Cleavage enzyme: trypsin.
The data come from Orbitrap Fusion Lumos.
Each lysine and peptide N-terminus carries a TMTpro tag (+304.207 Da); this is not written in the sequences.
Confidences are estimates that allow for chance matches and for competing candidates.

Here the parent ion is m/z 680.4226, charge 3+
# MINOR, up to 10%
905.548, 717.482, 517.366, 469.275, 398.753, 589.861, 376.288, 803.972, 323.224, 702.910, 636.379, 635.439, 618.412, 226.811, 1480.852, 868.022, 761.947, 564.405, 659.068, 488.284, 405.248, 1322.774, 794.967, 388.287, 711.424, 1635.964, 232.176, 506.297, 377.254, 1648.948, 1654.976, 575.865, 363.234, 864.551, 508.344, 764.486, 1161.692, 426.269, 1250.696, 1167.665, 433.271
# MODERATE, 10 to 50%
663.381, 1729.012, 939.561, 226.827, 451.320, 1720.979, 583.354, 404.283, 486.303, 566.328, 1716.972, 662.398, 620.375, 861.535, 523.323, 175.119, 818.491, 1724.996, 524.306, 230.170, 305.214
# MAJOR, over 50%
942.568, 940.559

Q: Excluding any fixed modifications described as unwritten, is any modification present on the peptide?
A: No reportable modification.

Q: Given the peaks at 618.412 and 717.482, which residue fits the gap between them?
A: The step is 99.070; valine (V) has residue mass 99.068 and matches it.

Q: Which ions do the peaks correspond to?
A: [(451.320, "y1+"), (564.405, "y2+"), (635.439, "y3+"), (764.486, "y4+"), (861.535, "y5+"), (1322.774, "y9+"), (711.424, "y10++"), (761.947, "y11++"), (1635.964, "y12+"), (818.491, "y12++"), (404.283, "b1+"), (517.366, "b2+"), (618.412, "b3+"), (717.482, "b4+"), (864.551, "b5+"), (589.861, "b8++"), (702.910, "b10++"), (794.967, "b12++"), (1161.692, "b8-NH3+"), (376.288, "a1+"), (305.214, "intact tag")]

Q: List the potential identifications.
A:
  VLTVFGTRPEAIK, 0.99

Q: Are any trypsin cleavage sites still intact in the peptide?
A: Zero.

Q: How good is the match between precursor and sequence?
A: The m/z should be 680.4218 in theory, so the error is +1.2 ppm.

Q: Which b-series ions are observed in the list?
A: b1, b2, b3, b4, b5, b8, b10 and b12.